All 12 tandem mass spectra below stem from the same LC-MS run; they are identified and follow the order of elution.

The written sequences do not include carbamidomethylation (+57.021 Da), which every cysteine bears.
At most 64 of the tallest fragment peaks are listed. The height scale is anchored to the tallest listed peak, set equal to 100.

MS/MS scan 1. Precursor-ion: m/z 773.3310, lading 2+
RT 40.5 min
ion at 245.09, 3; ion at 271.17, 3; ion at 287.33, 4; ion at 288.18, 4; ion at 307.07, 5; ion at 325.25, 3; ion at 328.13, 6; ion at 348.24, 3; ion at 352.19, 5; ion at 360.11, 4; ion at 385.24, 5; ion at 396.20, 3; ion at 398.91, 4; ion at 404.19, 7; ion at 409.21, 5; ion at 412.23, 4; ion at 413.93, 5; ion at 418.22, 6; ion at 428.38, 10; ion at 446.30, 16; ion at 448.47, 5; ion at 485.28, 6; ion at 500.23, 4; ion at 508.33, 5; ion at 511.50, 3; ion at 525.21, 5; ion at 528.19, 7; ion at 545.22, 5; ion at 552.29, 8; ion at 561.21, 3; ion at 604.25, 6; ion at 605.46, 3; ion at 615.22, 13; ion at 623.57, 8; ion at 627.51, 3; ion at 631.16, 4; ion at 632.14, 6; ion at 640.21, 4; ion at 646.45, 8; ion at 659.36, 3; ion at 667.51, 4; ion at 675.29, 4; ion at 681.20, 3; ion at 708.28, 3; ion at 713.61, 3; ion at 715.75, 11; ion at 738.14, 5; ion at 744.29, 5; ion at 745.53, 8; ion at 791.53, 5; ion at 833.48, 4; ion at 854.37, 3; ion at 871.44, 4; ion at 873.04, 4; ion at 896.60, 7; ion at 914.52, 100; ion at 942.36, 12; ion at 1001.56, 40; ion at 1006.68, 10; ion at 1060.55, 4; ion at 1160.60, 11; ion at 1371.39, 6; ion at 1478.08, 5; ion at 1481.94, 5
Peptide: DEDNASPAAADAAGDR [99%]
Fragment ions:
* 418.22 = y4
* 675.29 = y7
* 409.21 = y9 2+
* 914.52 = y10
* 1001.56 = y11
* 715.75 = y15 2+
* 245.09 = b2
* 360.11 = b3
* 545.22 = b5
* 632.14 = b6
* 871.44 = b9
* 942.36 = b10
* 1371.39 = b15
* 528.19 = b5-NH3
* 615.22 = b6-NH3
* 854.37 = b9-NH3
* 446.30 = a4

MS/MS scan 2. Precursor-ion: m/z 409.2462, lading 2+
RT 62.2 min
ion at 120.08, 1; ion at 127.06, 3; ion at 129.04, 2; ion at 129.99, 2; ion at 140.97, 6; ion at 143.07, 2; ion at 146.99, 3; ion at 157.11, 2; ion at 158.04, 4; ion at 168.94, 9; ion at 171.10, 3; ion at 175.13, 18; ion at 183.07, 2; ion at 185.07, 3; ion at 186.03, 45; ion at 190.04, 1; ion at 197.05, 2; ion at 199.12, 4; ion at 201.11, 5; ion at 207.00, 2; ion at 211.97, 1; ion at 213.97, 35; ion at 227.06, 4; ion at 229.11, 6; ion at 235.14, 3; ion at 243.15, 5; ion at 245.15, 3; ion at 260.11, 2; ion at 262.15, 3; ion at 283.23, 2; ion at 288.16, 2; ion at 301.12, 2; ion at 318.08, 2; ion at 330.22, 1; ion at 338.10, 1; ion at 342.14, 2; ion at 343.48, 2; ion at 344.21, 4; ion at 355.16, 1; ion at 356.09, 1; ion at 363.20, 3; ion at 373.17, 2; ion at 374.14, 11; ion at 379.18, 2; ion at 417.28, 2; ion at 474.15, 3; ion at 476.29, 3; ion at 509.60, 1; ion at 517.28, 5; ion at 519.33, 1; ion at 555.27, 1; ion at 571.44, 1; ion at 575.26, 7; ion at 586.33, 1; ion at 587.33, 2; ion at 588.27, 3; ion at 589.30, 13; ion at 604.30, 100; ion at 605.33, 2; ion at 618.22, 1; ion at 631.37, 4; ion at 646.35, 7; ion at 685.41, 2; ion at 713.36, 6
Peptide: NVSLSGIK [85%]
Fragment ions:
* 146.99 = y1
* 517.28 = y5
* 604.30 = y6
* 213.97 = b2
* 301.12 = b3
* 129.99 = y1-NH3
* 243.15 = y2-NH3
* 685.41 = y7-H2O
* 197.05 = b2-NH3
* 186.03 = a2
* 605.33 = y6 iso1

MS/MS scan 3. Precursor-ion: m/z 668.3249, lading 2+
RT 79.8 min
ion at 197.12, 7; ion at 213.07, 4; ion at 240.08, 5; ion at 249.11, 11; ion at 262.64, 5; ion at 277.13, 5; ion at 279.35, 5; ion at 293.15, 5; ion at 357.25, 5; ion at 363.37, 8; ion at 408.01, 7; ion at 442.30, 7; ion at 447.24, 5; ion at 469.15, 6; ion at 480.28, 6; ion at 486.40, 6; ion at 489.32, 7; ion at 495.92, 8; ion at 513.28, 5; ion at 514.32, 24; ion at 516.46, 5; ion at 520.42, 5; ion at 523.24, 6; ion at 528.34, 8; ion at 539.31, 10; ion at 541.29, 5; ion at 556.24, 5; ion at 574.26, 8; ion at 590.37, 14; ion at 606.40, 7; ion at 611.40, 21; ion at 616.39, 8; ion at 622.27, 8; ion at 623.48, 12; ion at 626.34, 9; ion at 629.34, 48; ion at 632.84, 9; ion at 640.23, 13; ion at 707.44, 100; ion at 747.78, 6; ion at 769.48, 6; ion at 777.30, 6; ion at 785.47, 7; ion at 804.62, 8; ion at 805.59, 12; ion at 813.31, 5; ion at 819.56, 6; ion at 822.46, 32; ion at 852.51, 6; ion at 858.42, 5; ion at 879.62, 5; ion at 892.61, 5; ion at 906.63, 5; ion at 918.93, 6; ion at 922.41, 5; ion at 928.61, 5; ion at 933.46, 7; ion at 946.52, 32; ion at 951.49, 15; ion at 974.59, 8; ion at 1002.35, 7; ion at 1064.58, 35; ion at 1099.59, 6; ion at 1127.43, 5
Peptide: DRIEDALCSTR [99%]
Fragment ions:
* 363.37 = y3
* 523.24 = y4
* 707.44 = y6
* 822.46 = y7
* 951.49 = y8
* 1064.58 = y9
* 514.32 = b4
* 629.34 = b5
* 933.46 = y8-H2O
* 357.25 = a3
* 486.40 = a4
* 785.47 = a7

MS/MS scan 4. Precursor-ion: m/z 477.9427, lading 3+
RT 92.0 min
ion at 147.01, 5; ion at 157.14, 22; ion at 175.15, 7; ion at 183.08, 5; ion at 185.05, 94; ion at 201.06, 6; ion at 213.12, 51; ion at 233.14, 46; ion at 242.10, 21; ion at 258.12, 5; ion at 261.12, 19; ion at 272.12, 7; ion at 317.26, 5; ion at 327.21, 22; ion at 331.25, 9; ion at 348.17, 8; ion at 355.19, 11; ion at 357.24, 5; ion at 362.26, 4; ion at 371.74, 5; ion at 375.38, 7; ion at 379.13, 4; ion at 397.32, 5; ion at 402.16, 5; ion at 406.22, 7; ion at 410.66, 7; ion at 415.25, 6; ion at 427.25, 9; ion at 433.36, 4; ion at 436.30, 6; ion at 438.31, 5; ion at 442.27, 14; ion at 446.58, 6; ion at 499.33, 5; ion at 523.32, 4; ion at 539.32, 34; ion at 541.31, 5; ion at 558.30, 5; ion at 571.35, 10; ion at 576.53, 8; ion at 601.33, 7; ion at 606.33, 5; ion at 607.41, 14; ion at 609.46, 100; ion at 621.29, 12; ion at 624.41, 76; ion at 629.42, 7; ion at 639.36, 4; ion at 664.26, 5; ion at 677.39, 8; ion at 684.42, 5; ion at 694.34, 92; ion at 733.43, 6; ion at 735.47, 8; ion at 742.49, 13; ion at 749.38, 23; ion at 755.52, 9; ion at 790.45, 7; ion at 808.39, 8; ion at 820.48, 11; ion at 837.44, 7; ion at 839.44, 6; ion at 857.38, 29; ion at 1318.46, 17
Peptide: LAGLDAAAPIHQVR [99%]
Fragment ions:
* 175.15 = y1
* 402.16 = y3
* 749.38 = y6
* 375.38 = y6 2+
* 820.48 = y7
* 410.66 = y7 2+
* 624.41 = y12 2+
* 185.05 = b2
* 242.10 = b3
* 355.19 = b4
* 541.31 = b6
* 629.42 = b13 2+
* 523.32 = b6-H2O
* 157.14 = a2
* 327.21 = a4
* 442.27 = a5
* 539.32 = y4 or y10 2+

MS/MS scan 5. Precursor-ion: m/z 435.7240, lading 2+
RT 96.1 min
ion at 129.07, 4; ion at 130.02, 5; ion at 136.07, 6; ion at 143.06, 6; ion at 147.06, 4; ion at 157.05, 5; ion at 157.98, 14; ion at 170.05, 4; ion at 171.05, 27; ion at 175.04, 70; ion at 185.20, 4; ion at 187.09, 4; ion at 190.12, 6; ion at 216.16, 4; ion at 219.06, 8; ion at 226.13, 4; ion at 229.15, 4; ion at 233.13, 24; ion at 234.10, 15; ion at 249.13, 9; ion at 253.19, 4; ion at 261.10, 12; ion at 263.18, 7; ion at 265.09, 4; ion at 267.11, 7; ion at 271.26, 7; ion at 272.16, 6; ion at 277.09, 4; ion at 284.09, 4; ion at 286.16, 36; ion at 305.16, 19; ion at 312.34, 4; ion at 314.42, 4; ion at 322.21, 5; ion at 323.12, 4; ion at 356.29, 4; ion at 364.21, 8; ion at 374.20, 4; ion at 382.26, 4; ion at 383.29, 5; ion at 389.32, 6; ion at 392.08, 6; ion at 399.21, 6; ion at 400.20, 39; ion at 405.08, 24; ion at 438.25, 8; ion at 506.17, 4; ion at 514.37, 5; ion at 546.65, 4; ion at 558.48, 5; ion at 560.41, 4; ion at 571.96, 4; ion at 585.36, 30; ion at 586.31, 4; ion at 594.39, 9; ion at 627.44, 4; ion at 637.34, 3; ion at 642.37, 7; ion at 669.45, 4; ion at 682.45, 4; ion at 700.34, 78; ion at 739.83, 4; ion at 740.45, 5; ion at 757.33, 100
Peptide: LGDFGFSK [99%]
Fragment ions:
* 147.06 = y1
* 438.25 = y4
* 585.36 = y5
* 700.34 = y6
* 757.33 = y7
* 171.05 = b2
* 286.16 = b3
* 637.34 = b6
* 129.07 = y1-H2O
* 216.16 = y2-H2O
* 364.21 = y3-NH3
* 143.06 = a2
* 586.31 = y5 iso1

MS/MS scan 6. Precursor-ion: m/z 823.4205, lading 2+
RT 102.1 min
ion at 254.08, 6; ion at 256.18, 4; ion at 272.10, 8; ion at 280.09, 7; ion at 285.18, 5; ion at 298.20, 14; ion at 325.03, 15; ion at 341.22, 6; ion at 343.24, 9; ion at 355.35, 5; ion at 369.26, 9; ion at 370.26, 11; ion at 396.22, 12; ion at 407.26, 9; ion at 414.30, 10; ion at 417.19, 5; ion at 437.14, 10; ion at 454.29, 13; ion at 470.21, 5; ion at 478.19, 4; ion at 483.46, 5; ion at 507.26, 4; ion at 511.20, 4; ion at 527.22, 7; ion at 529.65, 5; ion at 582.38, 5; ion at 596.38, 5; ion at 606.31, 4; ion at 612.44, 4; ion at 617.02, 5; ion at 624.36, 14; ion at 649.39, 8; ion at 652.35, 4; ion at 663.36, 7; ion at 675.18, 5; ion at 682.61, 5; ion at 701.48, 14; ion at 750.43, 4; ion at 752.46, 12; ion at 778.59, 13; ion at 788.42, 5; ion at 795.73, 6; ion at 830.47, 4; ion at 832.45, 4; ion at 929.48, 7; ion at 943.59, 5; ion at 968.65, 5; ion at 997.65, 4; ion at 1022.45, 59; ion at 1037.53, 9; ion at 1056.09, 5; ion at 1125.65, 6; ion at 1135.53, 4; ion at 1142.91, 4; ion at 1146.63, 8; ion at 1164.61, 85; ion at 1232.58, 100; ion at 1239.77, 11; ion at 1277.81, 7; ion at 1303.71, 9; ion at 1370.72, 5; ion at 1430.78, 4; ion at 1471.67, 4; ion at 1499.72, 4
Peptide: EAAAAPLPFEGTTTNR [99%]
Fragment ions:
* 649.39 = y6
* 778.59 = y7
* 1022.45 = y9
* 1135.53 = y10
* 1232.58 = y11
* 617.02 = y11 2+
* 1303.71 = y12
* 652.35 = y12 2+
* 343.24 = b4
* 414.30 = b5
* 511.20 = b6
* 624.36 = b7
* 997.65 = b10
* 1471.67 = b15
* 454.29 = y8-H2O 2+
* 1499.72 = y15-NH3
* 254.08 = b3-H2O
* 325.03 = b4-H2O
* 396.22 = b5-H2O
* 606.31 = b7-H2O
* 596.38 = a7

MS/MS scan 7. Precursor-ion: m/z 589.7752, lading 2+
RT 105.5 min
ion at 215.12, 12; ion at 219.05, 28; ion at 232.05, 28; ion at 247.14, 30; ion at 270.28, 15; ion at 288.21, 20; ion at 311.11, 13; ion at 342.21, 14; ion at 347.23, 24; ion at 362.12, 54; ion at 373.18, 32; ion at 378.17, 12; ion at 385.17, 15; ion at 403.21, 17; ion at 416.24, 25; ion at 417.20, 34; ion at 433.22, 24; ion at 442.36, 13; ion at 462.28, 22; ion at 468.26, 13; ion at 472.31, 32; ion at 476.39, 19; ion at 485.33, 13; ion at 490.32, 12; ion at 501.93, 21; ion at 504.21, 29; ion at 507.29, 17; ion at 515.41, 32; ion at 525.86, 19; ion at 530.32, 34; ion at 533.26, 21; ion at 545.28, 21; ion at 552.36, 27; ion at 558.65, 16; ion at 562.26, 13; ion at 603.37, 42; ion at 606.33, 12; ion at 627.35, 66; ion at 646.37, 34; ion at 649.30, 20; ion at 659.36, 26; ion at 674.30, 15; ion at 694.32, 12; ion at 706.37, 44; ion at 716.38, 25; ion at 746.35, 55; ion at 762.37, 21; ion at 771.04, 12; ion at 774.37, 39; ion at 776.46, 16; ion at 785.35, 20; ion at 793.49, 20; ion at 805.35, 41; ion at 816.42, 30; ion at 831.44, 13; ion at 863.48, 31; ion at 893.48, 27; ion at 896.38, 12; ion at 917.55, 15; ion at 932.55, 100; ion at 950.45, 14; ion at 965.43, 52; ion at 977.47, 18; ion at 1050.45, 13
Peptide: DMDASELELR [99%]
Fragment ions:
* 288.21 = y2
* 417.20 = y3
* 530.32 = y4
* 659.36 = y5
* 746.35 = y6
* 932.55 = y8
* 247.14 = b2
* 362.12 = b3
* 433.22 = b4
* 649.30 = b6
* 762.37 = b7
* 270.28 = y2-H2O
* 219.05 = a2

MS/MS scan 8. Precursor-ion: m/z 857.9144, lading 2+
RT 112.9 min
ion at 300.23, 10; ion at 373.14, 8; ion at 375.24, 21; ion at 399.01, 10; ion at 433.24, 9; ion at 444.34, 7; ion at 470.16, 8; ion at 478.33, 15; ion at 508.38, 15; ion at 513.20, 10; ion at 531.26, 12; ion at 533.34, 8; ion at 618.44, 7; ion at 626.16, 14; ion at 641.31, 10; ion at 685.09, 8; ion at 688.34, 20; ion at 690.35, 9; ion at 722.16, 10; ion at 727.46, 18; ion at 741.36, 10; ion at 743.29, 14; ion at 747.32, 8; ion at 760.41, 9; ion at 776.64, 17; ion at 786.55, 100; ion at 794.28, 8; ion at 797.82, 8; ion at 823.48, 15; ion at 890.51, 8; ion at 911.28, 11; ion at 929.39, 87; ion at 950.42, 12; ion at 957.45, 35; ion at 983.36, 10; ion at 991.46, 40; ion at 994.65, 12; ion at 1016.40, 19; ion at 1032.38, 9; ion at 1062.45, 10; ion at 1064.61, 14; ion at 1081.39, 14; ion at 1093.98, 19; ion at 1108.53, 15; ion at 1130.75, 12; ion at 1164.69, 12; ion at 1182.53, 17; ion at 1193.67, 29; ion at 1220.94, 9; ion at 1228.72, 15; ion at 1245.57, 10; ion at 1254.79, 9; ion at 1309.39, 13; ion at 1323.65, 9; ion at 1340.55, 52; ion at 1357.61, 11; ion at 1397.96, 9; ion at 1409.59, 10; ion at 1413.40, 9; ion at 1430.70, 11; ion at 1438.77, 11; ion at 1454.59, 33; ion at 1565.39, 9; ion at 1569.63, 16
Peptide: INFPNGDMVGHTGDLK [90%]
Fragment ions:
* 533.34 = y5
* 727.46 = y7
* 957.45 = y9
* 1182.53 = b11
* 741.36 = b7-NH3
* 444.34 = a4
* 375.24 = y3 or b3
* 1323.65 = b13-NH3 or y13-NH3
* 1340.55 = y13 or b13

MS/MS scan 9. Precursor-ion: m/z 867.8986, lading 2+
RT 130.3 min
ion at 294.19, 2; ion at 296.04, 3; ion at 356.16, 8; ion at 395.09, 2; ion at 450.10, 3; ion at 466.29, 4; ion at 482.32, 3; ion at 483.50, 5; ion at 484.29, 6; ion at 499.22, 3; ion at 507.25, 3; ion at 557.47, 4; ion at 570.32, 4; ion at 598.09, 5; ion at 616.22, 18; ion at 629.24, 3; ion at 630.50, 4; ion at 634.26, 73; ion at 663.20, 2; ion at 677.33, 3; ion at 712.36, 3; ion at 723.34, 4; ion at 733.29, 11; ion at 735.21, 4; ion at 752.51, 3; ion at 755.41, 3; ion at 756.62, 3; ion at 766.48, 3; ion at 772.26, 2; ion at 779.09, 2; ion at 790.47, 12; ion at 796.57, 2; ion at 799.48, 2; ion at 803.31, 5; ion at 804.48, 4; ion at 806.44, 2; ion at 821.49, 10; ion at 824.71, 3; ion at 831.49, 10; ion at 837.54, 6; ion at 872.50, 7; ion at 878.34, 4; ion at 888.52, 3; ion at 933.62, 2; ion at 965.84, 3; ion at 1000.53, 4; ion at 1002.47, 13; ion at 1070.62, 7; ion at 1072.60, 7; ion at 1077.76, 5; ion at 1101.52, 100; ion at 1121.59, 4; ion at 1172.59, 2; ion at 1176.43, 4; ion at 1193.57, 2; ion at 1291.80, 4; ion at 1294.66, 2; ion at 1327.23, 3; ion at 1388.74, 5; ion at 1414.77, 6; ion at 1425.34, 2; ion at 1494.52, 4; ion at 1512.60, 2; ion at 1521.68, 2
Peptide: MFVHVAADMVPSETSN [90%]
Fragment ions:
* 450.10 = y4
* 634.26 = y6
* 733.29 = y7
* 1121.59 = y11
* 1002.47 = b9
* 1101.52 = b10
* 1414.77 = b13
* 616.22 = y6-H2O

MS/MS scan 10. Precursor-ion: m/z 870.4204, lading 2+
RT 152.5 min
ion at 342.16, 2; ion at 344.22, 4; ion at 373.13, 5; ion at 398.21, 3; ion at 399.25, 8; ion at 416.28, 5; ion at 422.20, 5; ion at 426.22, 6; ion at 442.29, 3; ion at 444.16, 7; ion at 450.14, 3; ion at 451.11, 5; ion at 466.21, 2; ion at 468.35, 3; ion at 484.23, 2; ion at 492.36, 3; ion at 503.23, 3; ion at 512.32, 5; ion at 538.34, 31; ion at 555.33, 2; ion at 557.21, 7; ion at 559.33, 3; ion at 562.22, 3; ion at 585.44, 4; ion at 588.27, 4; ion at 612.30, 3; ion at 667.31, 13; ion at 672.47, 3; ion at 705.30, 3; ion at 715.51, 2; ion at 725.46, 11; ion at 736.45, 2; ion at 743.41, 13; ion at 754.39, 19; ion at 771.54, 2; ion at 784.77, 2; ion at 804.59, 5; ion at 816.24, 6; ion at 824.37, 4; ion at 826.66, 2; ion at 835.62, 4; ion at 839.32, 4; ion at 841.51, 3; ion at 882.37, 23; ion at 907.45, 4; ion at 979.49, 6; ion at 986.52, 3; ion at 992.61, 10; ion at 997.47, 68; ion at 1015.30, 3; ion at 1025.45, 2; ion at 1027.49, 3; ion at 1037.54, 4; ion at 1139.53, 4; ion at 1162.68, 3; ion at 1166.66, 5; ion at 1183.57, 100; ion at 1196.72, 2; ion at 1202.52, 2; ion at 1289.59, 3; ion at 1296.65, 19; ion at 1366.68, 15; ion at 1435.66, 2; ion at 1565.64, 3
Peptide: LGSDALWDQSESYLR [99%]
Fragment ions:
* 538.34 = y4
* 667.31 = y5
* 754.39 = y6
* 882.37 = y7
* 997.47 = y8
* 1183.57 = y9
* 1296.65 = y10
* 373.13 = b4
* 444.16 = b5
* 557.21 = b6
* 743.41 = b7
* 986.52 = b9
* 1202.52 = b11
* 1289.59 = b12
* 1565.64 = b14
* 979.49 = y8-H2O
* 426.22 = b5-H2O
* 725.46 = b7-H2O
* 1435.66 = b13-NH3
* 416.28 = a5

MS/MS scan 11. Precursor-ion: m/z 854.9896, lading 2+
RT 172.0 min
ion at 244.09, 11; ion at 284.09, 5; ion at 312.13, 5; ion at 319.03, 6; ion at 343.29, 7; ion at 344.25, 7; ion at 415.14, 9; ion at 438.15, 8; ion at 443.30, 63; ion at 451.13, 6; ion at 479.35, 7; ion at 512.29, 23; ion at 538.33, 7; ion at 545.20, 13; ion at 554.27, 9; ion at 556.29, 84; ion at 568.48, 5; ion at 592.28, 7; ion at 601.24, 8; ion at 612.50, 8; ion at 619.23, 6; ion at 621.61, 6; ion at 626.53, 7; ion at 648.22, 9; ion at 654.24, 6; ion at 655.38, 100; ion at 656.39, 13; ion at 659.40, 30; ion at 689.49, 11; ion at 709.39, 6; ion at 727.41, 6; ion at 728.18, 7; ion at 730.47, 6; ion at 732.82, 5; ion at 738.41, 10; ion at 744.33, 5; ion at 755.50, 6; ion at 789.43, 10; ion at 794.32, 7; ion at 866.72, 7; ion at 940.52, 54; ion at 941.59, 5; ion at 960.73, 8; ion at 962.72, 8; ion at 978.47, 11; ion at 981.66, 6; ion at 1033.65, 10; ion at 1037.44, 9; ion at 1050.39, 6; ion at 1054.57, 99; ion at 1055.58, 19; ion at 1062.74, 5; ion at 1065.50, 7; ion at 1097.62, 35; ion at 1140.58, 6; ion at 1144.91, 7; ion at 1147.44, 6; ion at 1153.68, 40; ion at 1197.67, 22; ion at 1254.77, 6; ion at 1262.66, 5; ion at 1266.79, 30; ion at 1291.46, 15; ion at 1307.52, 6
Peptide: [+42.0106]-TSVILVNPIAFGPNPK [99%]
Fragment ions:
* 244.09 = y2
* 512.29 = y5
* 659.40 = y6
* 730.47 = y7
* 940.52 = y9
* 1054.57 = y10
* 1153.68 = y11
* 1266.79 = y12
* 443.30 = b4
* 556.29 = b5
* 655.38 = b6
* 1197.67 = b11
* 1254.77 = b12
* 438.15 = y4-NH3
* 312.13 = b3-H2O
* 538.33 = b5-H2O
* 1033.65 = b10-NH3
* 415.14 = a4
* 656.39 = b6 iso1
* 941.59 = y9 iso1
* 1055.58 = y10 iso1

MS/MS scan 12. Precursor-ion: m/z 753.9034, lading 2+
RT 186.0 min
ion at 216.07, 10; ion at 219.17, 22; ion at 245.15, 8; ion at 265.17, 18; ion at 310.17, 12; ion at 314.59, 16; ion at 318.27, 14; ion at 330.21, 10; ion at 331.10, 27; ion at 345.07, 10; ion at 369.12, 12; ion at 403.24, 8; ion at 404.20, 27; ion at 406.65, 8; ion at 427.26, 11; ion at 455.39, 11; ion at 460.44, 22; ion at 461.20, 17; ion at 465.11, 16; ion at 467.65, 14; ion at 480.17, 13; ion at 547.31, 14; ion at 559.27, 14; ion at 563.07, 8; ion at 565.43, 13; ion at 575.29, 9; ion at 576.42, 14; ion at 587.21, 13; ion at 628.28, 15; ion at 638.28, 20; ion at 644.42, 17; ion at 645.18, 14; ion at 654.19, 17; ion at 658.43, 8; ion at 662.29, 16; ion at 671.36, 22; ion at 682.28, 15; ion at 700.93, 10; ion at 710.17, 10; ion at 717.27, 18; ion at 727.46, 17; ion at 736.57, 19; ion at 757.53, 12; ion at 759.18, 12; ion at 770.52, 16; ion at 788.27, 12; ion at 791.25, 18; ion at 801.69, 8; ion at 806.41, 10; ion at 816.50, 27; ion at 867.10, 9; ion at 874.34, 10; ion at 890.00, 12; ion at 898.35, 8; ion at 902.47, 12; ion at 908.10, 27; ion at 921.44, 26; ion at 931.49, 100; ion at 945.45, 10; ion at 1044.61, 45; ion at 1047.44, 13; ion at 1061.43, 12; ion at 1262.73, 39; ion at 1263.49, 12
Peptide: LMSMLDDLQSLLK [99%]
Fragment ions:
* 460.44 = y4
* 816.50 = y7
* 931.49 = y8
* 1044.61 = y9
* 1262.73 = y11
* 245.15 = b2
* 576.42 = b5
* 806.41 = b7
* 1047.44 = b9
* 788.27 = b7-H2O

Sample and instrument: Organism of origin: Leishmania donovani. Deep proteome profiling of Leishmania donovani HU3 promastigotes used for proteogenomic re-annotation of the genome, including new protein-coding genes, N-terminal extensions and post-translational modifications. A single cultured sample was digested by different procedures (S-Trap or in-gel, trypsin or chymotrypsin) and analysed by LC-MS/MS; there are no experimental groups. The sample: strain: HU3; material: promastigote cells; time: mid-logarithmic growth phase; medium: RPMI with 10% fetal bovine serum and hemin. The peptides come from proteins digested with trypsin. Acquisition instrument: LTQ Orbitrap Velos. Expect fragment mass errors of up to 0.5 m/z.